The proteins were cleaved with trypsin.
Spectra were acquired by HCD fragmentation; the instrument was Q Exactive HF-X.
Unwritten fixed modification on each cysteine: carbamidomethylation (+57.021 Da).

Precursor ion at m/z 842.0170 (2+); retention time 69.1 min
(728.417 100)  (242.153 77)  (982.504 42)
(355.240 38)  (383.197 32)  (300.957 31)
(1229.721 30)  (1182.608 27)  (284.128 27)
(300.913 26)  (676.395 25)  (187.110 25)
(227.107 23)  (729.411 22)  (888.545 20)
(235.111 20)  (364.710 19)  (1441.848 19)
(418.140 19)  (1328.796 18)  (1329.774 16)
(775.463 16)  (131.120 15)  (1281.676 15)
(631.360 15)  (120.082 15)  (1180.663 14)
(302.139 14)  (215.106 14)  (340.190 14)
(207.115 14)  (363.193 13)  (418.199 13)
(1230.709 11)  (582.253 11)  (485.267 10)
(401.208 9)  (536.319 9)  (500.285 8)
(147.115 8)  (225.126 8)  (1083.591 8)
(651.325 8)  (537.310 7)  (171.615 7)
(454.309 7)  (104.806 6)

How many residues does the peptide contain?
The peptide has 15 residues.

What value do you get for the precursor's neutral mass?
First m/z − 1.00728, then × 2: 1682.019 Da.

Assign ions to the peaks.
- 147.115: y1
- 225.126: b2-17
- 242.153: b2
- 355.240: b3
- 363.193: y3
- 454.309: b4
- 676.395: y6
- 775.463: y7
- 888.545: y8
- 1229.721: y11
- 1328.796: y12

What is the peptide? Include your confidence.
LQLVNNLLVSIITDK
Estimated confidence: secure, 99%

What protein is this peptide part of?
SPFH domain-containing protein (MX635_04190, A0AAW8R9D5, Carnobacterium divergens), residues 261 to 275; it is shared, with other genes numbering 2.

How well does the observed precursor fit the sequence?
Theory gives m/z 842.0062; the error is then +12.8 ppm.

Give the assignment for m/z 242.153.
The peak at m/z 242.153 is the ion b2, which here means the first 2 residues (LQ), charge 1+.

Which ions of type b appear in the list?
b2, b3 and b4.